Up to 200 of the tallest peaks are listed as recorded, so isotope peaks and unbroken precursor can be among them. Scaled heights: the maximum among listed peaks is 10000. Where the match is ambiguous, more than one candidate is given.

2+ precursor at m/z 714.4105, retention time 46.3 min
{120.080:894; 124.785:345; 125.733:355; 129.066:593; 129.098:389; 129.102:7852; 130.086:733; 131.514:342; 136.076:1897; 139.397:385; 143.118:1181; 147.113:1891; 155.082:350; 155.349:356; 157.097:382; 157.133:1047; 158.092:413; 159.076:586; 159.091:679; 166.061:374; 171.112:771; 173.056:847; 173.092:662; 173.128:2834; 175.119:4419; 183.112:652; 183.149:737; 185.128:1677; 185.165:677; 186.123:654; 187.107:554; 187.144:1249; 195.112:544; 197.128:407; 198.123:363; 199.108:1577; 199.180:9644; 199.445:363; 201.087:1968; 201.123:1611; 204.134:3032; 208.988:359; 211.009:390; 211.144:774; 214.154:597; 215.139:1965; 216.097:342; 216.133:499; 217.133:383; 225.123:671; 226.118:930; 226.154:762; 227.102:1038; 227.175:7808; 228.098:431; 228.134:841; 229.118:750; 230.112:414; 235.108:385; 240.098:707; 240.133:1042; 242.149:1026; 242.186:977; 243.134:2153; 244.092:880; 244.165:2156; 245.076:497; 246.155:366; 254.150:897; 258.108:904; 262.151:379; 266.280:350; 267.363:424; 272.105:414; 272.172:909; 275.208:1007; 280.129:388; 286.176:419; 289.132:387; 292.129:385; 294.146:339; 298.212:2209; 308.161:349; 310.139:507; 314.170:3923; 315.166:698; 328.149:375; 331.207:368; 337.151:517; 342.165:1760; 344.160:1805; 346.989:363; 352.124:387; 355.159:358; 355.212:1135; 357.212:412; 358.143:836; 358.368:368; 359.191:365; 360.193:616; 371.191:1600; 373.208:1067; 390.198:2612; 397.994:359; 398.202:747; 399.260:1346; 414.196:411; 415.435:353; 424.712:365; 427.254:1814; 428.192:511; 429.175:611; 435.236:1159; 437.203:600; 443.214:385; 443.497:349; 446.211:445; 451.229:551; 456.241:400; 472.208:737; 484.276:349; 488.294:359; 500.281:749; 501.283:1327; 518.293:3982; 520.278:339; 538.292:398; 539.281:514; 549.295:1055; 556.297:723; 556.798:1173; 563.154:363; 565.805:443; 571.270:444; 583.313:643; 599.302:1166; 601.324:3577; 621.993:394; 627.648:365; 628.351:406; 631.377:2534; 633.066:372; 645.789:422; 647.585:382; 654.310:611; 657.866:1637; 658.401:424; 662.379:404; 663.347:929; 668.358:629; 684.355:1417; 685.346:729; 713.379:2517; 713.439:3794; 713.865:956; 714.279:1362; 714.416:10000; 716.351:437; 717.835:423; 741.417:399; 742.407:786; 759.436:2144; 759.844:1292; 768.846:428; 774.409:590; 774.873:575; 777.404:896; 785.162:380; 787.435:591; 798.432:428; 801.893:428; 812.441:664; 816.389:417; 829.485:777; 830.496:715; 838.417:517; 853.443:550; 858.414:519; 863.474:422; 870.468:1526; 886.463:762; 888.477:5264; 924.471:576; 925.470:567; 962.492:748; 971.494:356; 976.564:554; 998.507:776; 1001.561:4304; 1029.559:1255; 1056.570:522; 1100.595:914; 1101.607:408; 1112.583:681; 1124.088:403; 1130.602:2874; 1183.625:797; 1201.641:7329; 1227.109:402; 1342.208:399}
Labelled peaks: 147.113: y1 +K, 204.134: y2 +G, 390.198: y4 +GQ[Deamidated], 518.293: y5 +K, 631.377: y6 +L, 759.436: y7 +Q, 888.477: y8 +E, 1001.561: y9 +L, 501.283: y9^2, 1130.602: y10 +E, 565.805: y10^2, 1201.641: y11 +A, 601.324: y11^2, 657.866: y12^2 +L, 227.175: b2 +LL, 298.212: b3 +A, 427.254: b4 +E, 129.102: y1-H2O, 130.086: y1-NH3, 186.123: y2-H2O, 187.107: y2-NH3, 315.166: y3-H2O, 742.407: y7-NH3, 870.468: y8-H2O, 1112.583: y10-H2O, 556.798: y10-H2O^2, 1183.625: y11-H2O, 199.180: a2, 399.260: a4, 157.133: int. LA-CO, 173.092: int. AE-CO, 185.128: int. LA, 201.087: int. AE, 214.154: int. QL-CO, 215.139: int. EL-CO, 225.123: int. EL-H2O, 230.112: int. EQ-CO, 240.098: int. EQ-H2O, 242.149: int. QL, 242.186: int. LK, 243.134: int. EL, 244.092: int. GQ[Deamidated]G, 258.108: int. EQ, 314.170: int. LAE, 371.191: int. LEQ, 443.214: int. AELE, 484.276: int. LEQL
Peptide call: LLAELEQLKGQ[Deamidated]GK
Confidence: confident
Not ruled out: n/a
Precursor error: +2.3 ppm | Matched intensity: 47% | Source protein: Vimentin (VIM, P08670) | Position in protein: 131-143 | Measured neutral mass: 1426.806 Da | Residues the ladder does not order: G10-Q11

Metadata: The sample was sourced from Homo sapiens. Acquired with HCD fragmentation.